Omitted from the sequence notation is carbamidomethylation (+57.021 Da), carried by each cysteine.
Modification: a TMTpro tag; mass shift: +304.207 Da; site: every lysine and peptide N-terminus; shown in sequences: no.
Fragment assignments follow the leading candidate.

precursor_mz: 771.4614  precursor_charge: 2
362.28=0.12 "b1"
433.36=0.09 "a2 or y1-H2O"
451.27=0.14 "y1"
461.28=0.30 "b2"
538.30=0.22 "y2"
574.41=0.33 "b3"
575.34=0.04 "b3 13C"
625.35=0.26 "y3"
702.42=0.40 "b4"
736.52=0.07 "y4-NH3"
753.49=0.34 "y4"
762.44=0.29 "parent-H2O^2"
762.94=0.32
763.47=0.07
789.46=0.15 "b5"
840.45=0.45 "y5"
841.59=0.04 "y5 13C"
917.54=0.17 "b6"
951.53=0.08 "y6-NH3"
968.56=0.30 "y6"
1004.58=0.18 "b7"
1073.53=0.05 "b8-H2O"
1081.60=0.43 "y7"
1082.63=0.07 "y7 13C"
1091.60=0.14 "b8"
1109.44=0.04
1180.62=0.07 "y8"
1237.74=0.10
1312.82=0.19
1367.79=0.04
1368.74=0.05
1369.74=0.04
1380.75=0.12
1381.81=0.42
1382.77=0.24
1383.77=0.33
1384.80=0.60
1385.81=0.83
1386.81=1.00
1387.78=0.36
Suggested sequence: GVLQSQSSK (very high)
Monoisotopic mass: 1540.9070 Da; Precursor error: +0.8 ppm; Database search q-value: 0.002; Organism: Streptomyces formicae; Observed mass: 1540.908 Da; Specificity: one end was not made by the enzyme; Order taken from the database: none

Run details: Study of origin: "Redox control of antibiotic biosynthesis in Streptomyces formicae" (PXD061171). Sample: Streptomyces formicae. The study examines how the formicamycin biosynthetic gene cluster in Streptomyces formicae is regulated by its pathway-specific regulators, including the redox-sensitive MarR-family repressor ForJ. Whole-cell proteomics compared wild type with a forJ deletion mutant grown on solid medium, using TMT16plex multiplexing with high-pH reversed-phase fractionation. Sample details: material: whole-cell biomass; medium: SFM agar; time: 5 days growth. The protease here was trypsin. Note that the data were acquired on Orbitrap Eclipse with CID fragmentation. Fragments were measured at unit resolution, so match them within 0.5 m/z.